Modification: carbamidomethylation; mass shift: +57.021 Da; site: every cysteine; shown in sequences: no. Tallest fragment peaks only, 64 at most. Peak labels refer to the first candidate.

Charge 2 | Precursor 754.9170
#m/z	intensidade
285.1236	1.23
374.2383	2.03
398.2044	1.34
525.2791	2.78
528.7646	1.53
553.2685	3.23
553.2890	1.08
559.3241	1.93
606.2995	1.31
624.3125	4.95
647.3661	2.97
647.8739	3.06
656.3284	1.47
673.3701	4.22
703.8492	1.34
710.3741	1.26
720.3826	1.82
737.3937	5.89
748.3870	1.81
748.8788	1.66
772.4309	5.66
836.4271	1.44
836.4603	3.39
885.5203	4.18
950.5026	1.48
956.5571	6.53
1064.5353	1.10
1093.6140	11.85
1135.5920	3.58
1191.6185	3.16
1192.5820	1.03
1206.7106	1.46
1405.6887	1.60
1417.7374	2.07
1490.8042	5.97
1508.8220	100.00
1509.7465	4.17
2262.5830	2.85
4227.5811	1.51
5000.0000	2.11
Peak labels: 374.2383 (y4) | 559.3241 (y6 +NA) | 673.3701 (y7 +N) | 772.4309 (y8 +V) | 885.5203 (y9 +L) | 956.5571 (y10 +A) | 1093.6140 (y11 +H) | 1206.7106 (y12 +L) | 647.3661 (y13^2+ +S) | 553.2685 (b5) | 624.3125 (b6 +A) | 737.3937 (b7 +L) | 836.4603 (b8 +V) | 950.5026 (b9 +N) | 1064.5353 (b10 +N) | 1135.5920 (b11 +A) | 656.3284 (y7-NH3) | 285.1236 (b3-H2O) | 398.2044 (b4-H2O) | 606.2995 (b6-H2O) | 525.2791 (a5) | 1508.8220 (precursor) | 647.8739 (y13^2+ 13C)
Possible sequences:
#1 TNSLHALVNNAGIGK, probability 0.99
Mods: none | Mass error: +5.8 ppm | Matched intensity: 83% | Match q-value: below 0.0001 | Observed mass: 1507.819 Da

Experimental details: Sampled organism(s): Adineta vaga. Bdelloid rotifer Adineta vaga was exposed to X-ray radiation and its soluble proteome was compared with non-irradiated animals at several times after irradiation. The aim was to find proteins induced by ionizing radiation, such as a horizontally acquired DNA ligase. Sample conditions: material: whole animal soluble protein extract. Protease: trypsin. Instrument used: timsTOF Pro.